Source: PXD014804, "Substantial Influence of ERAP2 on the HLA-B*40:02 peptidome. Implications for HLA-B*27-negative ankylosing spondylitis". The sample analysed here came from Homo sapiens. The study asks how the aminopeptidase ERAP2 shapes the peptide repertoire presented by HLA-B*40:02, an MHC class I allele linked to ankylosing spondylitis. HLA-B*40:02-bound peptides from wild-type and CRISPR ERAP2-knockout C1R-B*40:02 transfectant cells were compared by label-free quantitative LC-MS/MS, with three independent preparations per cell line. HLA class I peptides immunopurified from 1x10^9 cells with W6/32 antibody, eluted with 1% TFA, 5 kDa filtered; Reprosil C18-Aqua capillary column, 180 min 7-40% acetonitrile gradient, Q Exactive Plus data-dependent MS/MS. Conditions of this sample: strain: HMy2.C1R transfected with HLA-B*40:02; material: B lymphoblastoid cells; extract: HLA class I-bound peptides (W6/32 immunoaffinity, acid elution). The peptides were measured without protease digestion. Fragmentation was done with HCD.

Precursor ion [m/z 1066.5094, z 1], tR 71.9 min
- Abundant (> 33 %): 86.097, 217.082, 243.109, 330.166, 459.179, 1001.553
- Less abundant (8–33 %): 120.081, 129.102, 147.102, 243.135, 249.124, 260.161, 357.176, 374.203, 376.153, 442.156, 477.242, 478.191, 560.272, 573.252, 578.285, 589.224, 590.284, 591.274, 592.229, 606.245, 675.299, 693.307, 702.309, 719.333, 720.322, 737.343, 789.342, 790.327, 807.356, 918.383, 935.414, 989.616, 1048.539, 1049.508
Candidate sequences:
1. SEIFTDNQI (confidence 0.99)
PTMs: none | Theoretical neutral mass: 1065.4979 Da | Intensity explained: 65% | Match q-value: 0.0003 | Protein match: Zinc finger and BTB domain-containing protein 40 (ZBTB40, Q9NUA8) | Residues: 474-482 | Protein's organism: Homo sapiens
Peak annotations: {"y2 +QI": 260.161, "y3 +N": 374.203, "y5 +TD": 590.284, "y6 +F": 737.343, "b2 +SE": 217.082, "b3 +I": 330.166, "b4 +F": 477.242, "b5 +T": 578.285, "b6 +D": 693.307, "b7 +N": 807.356, "b8 +Q": 935.414, "y5-NH3": 573.252, "y6-H2O": 719.333, "y6-NH3": 720.322, "b5-H2O": 560.272, "b6-H2O": 675.299, "b7-H2O": 789.342, "b7-NH3": 790.327, "b8-NH3": 918.383, "int. NQ": 243.109, "int. EI": 243.135, "int. FT": 249.124, "int. FTDN": 478.191, "imm. L/I": 86.097, "imm. F": 120.081}